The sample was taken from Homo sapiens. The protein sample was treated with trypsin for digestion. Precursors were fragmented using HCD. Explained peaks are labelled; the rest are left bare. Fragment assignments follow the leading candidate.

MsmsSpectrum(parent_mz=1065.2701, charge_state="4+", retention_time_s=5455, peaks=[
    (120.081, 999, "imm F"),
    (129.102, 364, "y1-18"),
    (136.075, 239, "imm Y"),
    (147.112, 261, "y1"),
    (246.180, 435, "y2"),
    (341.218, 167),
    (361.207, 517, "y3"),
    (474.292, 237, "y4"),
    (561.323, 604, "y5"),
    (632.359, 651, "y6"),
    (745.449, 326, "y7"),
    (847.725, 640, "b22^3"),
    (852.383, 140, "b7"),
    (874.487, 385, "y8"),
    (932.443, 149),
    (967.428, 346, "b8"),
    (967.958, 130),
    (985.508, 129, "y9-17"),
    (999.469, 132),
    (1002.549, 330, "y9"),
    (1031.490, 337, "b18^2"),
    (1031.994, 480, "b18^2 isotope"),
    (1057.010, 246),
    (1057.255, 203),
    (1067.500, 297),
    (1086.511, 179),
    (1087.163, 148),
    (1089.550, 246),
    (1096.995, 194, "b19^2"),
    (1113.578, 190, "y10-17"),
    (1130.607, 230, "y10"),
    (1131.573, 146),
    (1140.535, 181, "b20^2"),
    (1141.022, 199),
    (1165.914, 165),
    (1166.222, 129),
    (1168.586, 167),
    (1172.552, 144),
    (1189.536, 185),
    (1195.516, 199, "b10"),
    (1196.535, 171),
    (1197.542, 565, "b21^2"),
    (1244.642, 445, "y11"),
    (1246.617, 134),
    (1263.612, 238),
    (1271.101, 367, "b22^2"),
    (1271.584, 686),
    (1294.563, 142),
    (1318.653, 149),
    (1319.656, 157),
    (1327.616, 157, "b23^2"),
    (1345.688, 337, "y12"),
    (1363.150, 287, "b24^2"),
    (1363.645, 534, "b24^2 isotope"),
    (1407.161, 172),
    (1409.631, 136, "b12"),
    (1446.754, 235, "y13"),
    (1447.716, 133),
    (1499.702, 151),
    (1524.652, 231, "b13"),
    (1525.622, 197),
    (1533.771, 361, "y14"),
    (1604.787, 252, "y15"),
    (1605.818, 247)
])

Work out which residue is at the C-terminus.
Lysine, K.

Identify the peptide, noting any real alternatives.
KTAC[Carbamidomethyl]YDIDVEVDDPLKAQMSNFLASTTNQQEIASLDVK (prob. 0.99)

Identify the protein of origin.
SWI/SNF-related matrix-associated actin-dependent regulator of chromatin subfamily D member 2 (SMARCD2, Q92925), residues 402 to 439.

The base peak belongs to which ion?
m/z 120.081 is identified as imm F, representing the immonium ion of phenylalanine.